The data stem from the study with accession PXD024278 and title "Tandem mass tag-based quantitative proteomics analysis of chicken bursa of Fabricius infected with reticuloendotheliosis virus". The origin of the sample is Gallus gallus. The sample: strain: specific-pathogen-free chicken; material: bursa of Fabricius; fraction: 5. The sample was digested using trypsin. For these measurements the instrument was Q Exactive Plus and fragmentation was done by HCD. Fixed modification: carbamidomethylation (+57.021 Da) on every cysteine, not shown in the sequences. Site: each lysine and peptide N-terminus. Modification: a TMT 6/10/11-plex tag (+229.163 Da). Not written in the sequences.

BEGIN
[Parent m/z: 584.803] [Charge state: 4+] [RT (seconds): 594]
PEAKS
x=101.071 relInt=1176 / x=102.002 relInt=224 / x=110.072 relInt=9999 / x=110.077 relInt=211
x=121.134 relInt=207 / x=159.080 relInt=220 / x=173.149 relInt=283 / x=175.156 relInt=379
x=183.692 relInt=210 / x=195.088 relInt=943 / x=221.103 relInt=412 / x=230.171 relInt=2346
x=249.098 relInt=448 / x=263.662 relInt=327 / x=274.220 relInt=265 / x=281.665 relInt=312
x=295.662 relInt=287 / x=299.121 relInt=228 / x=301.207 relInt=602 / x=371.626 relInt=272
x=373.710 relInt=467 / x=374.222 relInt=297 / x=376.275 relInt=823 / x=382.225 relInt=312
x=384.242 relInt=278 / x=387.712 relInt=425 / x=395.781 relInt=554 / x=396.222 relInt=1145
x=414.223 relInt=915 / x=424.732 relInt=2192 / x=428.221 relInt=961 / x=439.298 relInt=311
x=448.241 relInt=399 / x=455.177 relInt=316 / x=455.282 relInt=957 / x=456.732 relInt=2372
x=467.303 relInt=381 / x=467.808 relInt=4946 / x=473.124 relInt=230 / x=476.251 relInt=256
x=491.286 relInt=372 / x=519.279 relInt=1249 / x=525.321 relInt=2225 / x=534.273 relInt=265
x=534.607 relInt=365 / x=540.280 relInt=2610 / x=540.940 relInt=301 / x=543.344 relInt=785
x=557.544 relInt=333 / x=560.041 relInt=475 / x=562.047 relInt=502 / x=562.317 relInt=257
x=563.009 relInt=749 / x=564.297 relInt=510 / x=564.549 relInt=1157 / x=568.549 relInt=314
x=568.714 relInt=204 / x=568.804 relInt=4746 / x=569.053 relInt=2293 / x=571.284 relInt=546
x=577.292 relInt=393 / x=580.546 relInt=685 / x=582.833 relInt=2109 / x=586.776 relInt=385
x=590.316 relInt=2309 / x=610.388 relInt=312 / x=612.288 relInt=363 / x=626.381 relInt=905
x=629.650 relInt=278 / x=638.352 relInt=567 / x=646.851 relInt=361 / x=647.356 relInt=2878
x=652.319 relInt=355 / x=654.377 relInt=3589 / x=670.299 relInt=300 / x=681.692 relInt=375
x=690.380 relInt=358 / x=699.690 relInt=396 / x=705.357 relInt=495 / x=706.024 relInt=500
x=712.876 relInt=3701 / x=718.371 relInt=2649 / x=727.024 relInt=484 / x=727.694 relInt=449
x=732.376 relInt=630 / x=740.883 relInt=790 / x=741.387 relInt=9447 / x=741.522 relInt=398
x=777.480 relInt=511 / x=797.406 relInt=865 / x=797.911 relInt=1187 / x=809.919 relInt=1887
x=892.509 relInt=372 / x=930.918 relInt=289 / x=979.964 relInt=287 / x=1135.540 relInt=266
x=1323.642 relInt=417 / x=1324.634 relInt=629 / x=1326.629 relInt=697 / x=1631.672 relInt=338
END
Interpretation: AM(+15.99)AAQHGMEDDGSGKK
ID confidence: 99%
Mods: oxidation on M2
Elemental formula: C88[13C]12H165N24[15N]3O32S2
Calculated monoisotopic mass: 2335.1869 Da
Explained intensity: 70%
Backbone bonds with an ion: 14 of 15
Protein's organism: Gallus gallus
Residues the ladder does not order: G14-K15
Annotation:
  376.275 y1
  395.781 y3 2+
  439.298 y4 2+
  467.808 y5 2+
  525.321 y6 2+
  582.833 y7 2+
  647.356 y8 2+
  712.876 y9 2+
  741.387 y10 2+
  809.919 y11 2+
  540.280 y11 3+
  301.207 b1
  448.241 b2
  519.279 b3
  590.316 b4
  718.371 b5
  428.221 b6 2+
  456.732 b7 2+
  586.776 b9 2+
  638.352 y8-H2O 2+
  732.376 y10-H2O 2+
  384.242 b2-CH4SO
  455.282 b3-CH4SO
  654.377 b5-CH4SO
  491.286 a3
  690.380 a5
  568.804 p-CH4SO 4+
  580.546 p-NH3 4+
  195.088 int(HG)
  101.071 imm(Q)
  110.072 imm(H)
  230.171 intact tag
  569.053 p-CH4SO 4+ iso1